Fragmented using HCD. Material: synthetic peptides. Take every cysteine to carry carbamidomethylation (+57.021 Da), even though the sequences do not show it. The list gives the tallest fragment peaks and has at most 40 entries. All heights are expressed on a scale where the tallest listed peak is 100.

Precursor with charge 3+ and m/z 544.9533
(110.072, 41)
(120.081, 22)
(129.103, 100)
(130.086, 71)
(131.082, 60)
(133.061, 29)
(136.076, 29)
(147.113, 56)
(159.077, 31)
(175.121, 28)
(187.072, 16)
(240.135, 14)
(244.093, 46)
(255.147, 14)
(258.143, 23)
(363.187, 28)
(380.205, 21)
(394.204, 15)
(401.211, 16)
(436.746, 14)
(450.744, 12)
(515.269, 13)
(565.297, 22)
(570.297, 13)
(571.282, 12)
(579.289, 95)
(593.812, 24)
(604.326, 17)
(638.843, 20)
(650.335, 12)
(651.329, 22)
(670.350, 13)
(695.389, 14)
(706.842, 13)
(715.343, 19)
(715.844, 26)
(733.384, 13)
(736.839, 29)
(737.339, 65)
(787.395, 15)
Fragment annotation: 147.113 is y1+ +K, 363.187 is y3+ +SE, 604.326 is y6+ +GAI, 733.384 is y7+ +E, 638.843 is y11++, 695.389 is y12++ +L, 244.093 is b2+ +DQ, 650.335 is b5+ +LHR, 787.395 is b6+ +H, 394.204 is b6++, 450.744 is b7++ +L, 515.269 is b8++ +E, 579.289 is b10++ +GA, 129.103 is y1-H2O+, 130.086 is y1-NH3+, 258.143 is y2-H2O+, 570.297 is b10-H2O++, 670.350 is b12-H2O++, 159.077 is int EG-CO, 187.072 is int EG, 110.072 is imm. H
ID: DQLHRHLEGAISEK
Match confidence: near certain
Calculated monoisotopic mass: 1631.8380 Da | Precursor mass error: +0.1 ppm | Bond coverage: 9 of 13 | Neutral mass: 1631.838 Da